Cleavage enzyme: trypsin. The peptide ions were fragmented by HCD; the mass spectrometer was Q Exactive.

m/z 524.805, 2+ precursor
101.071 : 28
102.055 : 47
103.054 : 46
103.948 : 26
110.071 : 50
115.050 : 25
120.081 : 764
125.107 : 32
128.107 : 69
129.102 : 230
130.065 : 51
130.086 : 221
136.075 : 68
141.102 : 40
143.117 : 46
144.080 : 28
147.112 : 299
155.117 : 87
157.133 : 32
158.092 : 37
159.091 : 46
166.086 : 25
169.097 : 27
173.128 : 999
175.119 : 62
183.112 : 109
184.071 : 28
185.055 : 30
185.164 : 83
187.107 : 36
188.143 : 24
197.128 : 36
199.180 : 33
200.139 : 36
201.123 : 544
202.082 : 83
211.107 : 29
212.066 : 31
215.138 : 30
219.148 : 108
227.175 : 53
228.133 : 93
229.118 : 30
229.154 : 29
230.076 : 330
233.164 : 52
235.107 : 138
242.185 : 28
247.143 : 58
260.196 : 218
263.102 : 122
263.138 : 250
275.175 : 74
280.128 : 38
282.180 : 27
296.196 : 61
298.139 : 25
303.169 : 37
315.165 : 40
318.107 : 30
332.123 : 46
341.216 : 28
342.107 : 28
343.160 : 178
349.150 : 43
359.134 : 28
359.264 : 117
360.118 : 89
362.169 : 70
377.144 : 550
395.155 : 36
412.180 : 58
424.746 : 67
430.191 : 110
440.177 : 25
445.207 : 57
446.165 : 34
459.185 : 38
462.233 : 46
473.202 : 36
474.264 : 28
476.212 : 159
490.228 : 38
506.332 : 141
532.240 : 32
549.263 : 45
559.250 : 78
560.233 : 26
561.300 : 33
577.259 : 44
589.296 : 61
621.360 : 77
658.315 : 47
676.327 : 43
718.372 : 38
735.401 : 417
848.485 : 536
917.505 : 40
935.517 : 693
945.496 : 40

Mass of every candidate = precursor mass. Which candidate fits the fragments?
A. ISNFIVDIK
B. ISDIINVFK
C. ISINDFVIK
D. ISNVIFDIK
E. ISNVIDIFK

Chosen: C (ISINDFVIK). The counts of b and y ions that match are 8 for A, 5 for B, 10 for C, 7 for D and 6 for E.

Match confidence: 99%
Explained peaks: Imm-F = 120.081 | y1-H2O = 129.102 | y1-NH3 = 130.086 | y1 = 147.112 | a2 = 173.128 | b2-H2O = 183.112 | internal IN-CO = 200.139 | b2 = 201.123 | internal ND-CO = 202.082 | internal FV-CO = 219.148 | internal IN = 228.133 | internal ND = 230.076 | internal DF-CO = 235.107 | y2-H2O = 242.185 | internal FV = 247.143 | y2 = 260.196 | internal DF = 263.102 | b3-H2O = 296.196 | internal SIN = 315.165 | internal IND = 343.160 | y3 = 359.264 | internal DFV = 362.169 | internal NDF = 377.144 | y7^2+ = 424.746 | internal SIND = 430.191 | internal NDFV = 476.212 | internal INDF = 490.228 | y4 = 506.332 | y5 = 621.360 | y6-NH3 = 718.372 | y6 = 735.401 | y7 = 848.485 | y8-H2O = 917.505 | y8 = 935.517